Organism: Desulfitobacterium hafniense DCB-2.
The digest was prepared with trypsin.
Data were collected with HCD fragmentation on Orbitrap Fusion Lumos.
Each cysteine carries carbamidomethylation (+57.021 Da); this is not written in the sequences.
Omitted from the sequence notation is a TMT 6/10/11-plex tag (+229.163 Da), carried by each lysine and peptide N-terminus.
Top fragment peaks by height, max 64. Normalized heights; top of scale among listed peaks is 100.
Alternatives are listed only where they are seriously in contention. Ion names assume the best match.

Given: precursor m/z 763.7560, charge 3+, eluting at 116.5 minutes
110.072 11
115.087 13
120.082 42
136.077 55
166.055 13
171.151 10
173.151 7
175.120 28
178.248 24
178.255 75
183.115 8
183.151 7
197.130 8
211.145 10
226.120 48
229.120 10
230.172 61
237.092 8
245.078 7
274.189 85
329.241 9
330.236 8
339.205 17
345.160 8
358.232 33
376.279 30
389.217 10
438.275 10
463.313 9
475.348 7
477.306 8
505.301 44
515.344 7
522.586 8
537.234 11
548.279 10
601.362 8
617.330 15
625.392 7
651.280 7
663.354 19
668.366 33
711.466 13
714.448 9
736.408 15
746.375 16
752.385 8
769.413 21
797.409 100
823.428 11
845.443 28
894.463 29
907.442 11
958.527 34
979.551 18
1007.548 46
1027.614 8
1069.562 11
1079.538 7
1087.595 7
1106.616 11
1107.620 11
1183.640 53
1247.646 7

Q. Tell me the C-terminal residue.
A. Arginine, R.

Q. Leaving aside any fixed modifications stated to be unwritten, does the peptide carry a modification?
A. The answer is no.

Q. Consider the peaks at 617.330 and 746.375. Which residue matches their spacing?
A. Gap of 129.045 observed, consistent with residue mass 129.043 for glutamate (E).

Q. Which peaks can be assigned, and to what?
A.
  175.120 y1+ +R
  274.189 y2+ +V
  389.217 y3+ +D
  617.330 y5+ +VE
  746.375 y6+ +E
  845.443 y7+ +V
  958.527 y8+ +L
  1183.640 y10+ +PQ
  358.232 b1+ +Q
  505.301 b2+ +F
  668.366 b3+ +Y
  797.409 b4+ +E
  894.463 b5+ +P
  1007.548 b6+ +L
  1106.616 b7+ +V
  1069.562 y9-NH3+
  330.236 a1+
  477.306 a2+
  769.413 a4+
  979.551 a6+
  183.151 int. PL-CO
  197.130 int. VP
  211.145 int. PL
  226.120 int. PQ
  229.120 int. VE
  245.078 int. ED
  339.205 int. PQL
  438.275 int. LVPQ
  120.082 F immonium
  136.077 Y immonium
  230.172 whole tag
  1107.620 b7+ isotope

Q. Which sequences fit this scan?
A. QFYEPLVPQLVEVEDVR 99%